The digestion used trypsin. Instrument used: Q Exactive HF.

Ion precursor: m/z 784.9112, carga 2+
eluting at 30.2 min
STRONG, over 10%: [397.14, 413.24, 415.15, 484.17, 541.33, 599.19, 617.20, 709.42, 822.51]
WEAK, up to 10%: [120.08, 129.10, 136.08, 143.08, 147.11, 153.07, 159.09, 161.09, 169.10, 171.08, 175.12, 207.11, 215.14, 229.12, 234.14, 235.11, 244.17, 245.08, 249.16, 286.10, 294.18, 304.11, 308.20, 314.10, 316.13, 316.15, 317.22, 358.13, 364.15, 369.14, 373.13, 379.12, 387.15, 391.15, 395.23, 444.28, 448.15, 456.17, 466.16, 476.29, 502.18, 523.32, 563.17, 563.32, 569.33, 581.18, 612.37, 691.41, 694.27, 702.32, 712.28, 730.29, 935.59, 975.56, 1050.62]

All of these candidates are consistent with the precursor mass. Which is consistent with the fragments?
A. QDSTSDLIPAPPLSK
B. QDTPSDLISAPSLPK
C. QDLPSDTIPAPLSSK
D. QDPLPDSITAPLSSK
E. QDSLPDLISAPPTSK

(A)
b and y ions matched: 10 for A, 5 for B, 2 for C, 2 for D and 3 for E.

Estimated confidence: 99%
Explained peaks:
y(1)-H2O+ 129.10
y(1)+ 147.11
internal-PA 169.10
internal-DL 229.12
y(2)+ 234.14
internal-DST-H2O 286.10
internal-DST 304.11
internal-PPL 308.20
b(3)-NH3+ 314.10
internal-SDL 316.15
internal-DSTS 391.15
internal-PPLS 395.23
b(4)-NH3+ 415.15
y(4)+ 444.28
internal-PAPPL 476.29
b(5)-NH3+ 502.18
y(5)-H2O+ 523.32
y(5)+ 541.33
internal-PAPPLS 563.32
y(11)++ 569.33
y(6)+ 612.37
b(6)-NH3+ 617.20
y(7)-H2O+ 691.41
y(7)+ 709.42
b(7)-NH3+ 730.29
y(8)+ 822.51
y(9)+ 935.59
y(10)+ 1050.62